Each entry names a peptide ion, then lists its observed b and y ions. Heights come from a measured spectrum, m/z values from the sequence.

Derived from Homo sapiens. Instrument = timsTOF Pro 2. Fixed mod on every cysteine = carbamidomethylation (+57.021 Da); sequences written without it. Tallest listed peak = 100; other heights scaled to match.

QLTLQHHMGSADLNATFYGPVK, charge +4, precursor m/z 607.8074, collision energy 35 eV
343.198=85 (b3)
343.234=100 (y3)
400.255=74 (y4)
429.733=63 (b7++)
555.303=76 (y10++)
563.319=78 (y5)
584.340=45 (b5)
660.312=60 (b12++)
710.387=59 (y6)
716.854=60 (b13++)
721.399=53 (b6)
773.875=39 (b14++)
811.435=76 (y7)
882.472=71 (y8)
933.452=22 (b17++)
989.499=49 (b8)
996.515=50 (y9)
1046.520=16 (b9)
1319.616=21 (b12)

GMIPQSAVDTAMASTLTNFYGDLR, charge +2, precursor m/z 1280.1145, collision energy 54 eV
288.203=70 (y2)
403.230=77 (y3)
460.251=49 (y4)
614.297=87 (b6)
623.315=51 (y5)
685.334=64 (b7)
770.383=42 (y6)
784.402=51 (b8)
884.426=34 (y7)
899.429=64 (b9)
985.474=47 (y8)
1000.477=100 (b10)
1071.514=8 (b11)
1098.558=50 (y9)
1199.605=59 (y10)
1202.554=50 (b12)
1273.592=17 (b13)
1286.638=36 (y11)
1357.675=46 (y12)
1360.624=60 (b14)
1488.715=57 (y13)

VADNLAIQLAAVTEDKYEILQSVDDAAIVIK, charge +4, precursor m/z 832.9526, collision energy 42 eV
359.265=48 (y3)
472.349=84 (y4)
513.267=35 (b5)
543.386=67 (y5)
579.822=66 (y11++)
584.304=99 (b6)
614.424=51 (y6)
697.388=54 (b7)
729.451=100 (y7)
825.446=47 (b8)
844.477=74 (y8)
908.478=59 (b17++)
938.531=69 (b9)
943.546=66 (y9)
972.999=64 (b18++)
1009.568=42 (b10)
1029.541=58 (b19++)
1030.578=56 (y10)
1075.565=61 (y19++)
1080.605=96 (b11)
1158.636=6 (y11)
1160.618=61 (y21++)
1179.673=42 (b12)
1252.678=83 (y23++)
1271.721=56 (y12)

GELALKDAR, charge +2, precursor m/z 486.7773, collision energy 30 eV
246.156=65 (y2)
300.155=94 (b3)
361.183=70 (y3)
371.193=60 (b4)
484.277=34 (b5)
489.278=99 (y4)
602.362=100 (y5)
673.399=98 (y6)
727.398=63 (b7)
786.483=51 (y7)

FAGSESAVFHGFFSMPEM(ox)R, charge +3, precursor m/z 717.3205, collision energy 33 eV
363.166=39 (b4)
451.197=45 (y3)
492.209=62 (b5)
545.751=96 (b11++)
619.285=43 (b12++)
627.773=63 (y10++)
650.278=49 (b7)
750.842=20 (y12++)
766.322=40 (y6)
829.876=98 (y14++)
894.398=60 (y15++)
937.914=52 (y16++)
966.424=100 (y17++)
1001.943=31 (y18++)
1060.459=54 (y8)
1117.480=49 (y9)
1401.608=48 (y11)

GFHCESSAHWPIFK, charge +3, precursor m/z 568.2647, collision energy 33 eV
294.181=22 (y2)
342.156=36 (b3)
403.150=38 (b7++)
407.265=27 (y3)
414.232=38 (y6++)
449.750=46 (y7++)
502.187=8 (b4)
504.318=42 (y4)
507.198=48 (b9++)
536.782=30 (y9++)
600.238=33 (b10++)
601.304=18 (y10++)
631.229=17 (b5)
648.764=100 (b11++)
681.319=35 (y11++)
690.397=59 (y5)
705.306=36 (b12++)
718.261=10 (b6)
749.848=30 (y12++)
778.841=27 (b13++)
805.293=11 (b7)
827.456=10 (y6)
876.331=45 (b8)
898.493=18 (y7)
985.525=17 (y8)
1013.389=12 (b9)
1072.557=16 (y9)
1199.469=24 (b10)
1409.606=13 (b12)

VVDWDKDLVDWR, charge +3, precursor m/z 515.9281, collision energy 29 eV
314.171=49 (b3)
361.198=54 (y2)
476.225=33 (y3)
523.767=30 (y8++)
575.294=43 (y4)
616.807=55 (y9++)
674.320=100 (y10++)
686.333=31 (b11++)
688.378=42 (y5)
723.854=44 (y11++)
803.405=34 (y6)
858.399=35 (b7)
931.500=39 (y7)
971.483=10 (b8)
1046.526=52 (y8)
1232.606=19 (y9)